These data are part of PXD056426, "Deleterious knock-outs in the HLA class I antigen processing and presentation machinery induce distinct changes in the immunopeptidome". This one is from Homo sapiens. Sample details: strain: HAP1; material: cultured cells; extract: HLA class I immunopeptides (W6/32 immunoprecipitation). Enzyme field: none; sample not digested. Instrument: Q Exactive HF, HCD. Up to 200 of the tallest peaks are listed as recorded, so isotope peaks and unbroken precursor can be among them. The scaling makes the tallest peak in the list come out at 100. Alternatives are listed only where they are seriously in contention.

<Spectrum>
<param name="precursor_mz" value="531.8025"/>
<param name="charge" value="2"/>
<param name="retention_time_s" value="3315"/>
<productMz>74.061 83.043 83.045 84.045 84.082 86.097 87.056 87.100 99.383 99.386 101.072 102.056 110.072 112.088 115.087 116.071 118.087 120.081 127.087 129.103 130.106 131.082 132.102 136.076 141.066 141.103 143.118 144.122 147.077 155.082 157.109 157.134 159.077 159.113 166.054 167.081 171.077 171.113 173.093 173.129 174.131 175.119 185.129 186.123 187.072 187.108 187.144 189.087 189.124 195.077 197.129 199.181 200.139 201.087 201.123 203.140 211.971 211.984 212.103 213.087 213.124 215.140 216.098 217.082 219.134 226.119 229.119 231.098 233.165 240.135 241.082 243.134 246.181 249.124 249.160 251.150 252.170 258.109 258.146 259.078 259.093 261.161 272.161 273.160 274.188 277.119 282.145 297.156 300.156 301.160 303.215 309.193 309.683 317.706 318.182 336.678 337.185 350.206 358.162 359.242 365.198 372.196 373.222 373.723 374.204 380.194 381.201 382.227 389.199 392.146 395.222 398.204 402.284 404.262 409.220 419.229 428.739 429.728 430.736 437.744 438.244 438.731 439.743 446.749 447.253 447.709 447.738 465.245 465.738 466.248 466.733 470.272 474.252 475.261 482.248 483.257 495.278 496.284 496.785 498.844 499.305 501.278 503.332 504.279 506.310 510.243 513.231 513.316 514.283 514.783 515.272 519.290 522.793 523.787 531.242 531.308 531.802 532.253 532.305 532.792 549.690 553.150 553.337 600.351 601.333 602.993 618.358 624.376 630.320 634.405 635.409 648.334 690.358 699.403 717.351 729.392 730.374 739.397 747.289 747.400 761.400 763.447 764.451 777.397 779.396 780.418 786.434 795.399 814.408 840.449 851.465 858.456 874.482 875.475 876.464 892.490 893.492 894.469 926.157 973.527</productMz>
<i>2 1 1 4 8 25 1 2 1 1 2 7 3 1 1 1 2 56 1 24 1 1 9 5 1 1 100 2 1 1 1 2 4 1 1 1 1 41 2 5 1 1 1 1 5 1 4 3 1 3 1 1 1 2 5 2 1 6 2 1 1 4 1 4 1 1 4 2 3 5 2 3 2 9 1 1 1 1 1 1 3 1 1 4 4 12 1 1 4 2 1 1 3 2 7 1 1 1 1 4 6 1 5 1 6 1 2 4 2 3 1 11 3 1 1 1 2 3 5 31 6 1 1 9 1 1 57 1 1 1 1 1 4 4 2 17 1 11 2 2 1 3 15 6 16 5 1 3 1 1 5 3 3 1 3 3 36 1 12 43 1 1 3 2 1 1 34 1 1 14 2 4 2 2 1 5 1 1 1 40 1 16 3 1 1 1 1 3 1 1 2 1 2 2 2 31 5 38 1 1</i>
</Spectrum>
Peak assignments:
y1	132.10
y2	203.14
y3	359.24
y4	506.31
y5	634.41
y5²⁺	317.71
y6	763.45
y6²⁺	382.23
y7	892.49
y7²⁺	446.75
y8²⁺	496.28
b2	171.11
b3	300.16
b7²⁺	430.74
y2-H2O	185.13
y5-NH3²⁺	309.19
y6-H2O²⁺	373.22
y7-H2O	874.48
y7-H2O²⁺	437.74
b3-H2O	282.15
a2	143.12
a3	272.16
precursor-H2O²⁺	522.79
precursor²⁺	531.80
int. VE-CO	201.12
int. VE	229.12
int. EE-CO	231.10
int. EK-H2O	240.14
int. EE-H2O	241.08
int. EK	258.15
int. EE	259.09
int. VEE	358.16
E-H2O immonium	84.05
K-NH3 immonium	84.08
L/I immonium	86.10
E immonium	102.06
R-NH3 immonium	112.09
F immonium	120.08
L/I immonium isotope	87.10
a2 isotope	144.12
y6-H2O²⁺ isotope	373.72
y7-H2O²⁺ isotope	438.24
y7²⁺ isotope	447.25
y8²⁺ isotope	496.79
precursor²⁺ isotope	532.31
y5 isotope	635.41
y6 isotope	764.45
y7 isotope	893.49
Candidate peptides:
1. AVEEKFRAL 99%
Molecular formula: C48H79N13O14
Theoretical neutral mass: 1061.5869 Da
Precursor error: +3.3 ppm
Matched intensity: 47%
Bond coverage: 8 of 8
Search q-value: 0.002
Protein match: Spectrin beta chain, non-erythrocytic 2 (SPTBN2, O15020)
Species: Homo sapiens
Residues the ladder does not order: none